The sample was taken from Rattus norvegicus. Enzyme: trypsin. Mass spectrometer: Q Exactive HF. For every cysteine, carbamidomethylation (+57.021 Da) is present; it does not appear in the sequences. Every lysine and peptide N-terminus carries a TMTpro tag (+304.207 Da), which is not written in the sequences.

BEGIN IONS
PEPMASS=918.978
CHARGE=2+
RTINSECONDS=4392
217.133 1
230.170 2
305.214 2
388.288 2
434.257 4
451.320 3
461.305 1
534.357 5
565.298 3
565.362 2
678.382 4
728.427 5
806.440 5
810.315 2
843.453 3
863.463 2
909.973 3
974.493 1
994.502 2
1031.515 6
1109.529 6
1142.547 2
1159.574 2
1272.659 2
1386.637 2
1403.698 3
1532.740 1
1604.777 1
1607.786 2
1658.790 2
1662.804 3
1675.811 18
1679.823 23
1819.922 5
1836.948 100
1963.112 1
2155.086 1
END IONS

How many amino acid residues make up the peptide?
It contains 10 residues.

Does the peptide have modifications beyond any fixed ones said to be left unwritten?
No modifications to list.

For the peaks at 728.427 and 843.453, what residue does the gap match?
A difference of 115.026 is observed; it matches aspartate (D), residue mass 115.027.

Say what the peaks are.
ion	m/z
cleaved tag	305.21
b1	434.26
y1	451.32
b2	565.30
y2	565.36
b3	678.38
y3	728.43
b4	806.44
y4	843.45
b5	863.46
precursor-H2O 2+	909.97
y5	974.49
b6	994.50
y6	1031.52
b7	1109.53
y7-NH3	1142.55
y7	1159.57
y8	1272.66
b9	1386.64
y9	1403.70
precursor	1836.95

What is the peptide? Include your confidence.
EMLQGMDYNK (prob. 99%)

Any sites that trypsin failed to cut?
Zero missed sites.

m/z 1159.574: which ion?
The ion y7 gives the peak at m/z 1159.574; it corresponds to the last 7 residues (QGMDYNK), charge 1+.

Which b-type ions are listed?
b1, b2, b3, b4, b5, b6, b7 and b9.

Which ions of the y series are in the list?
y1, y2, y3, y4, y5, y6, y7, y8 and y9.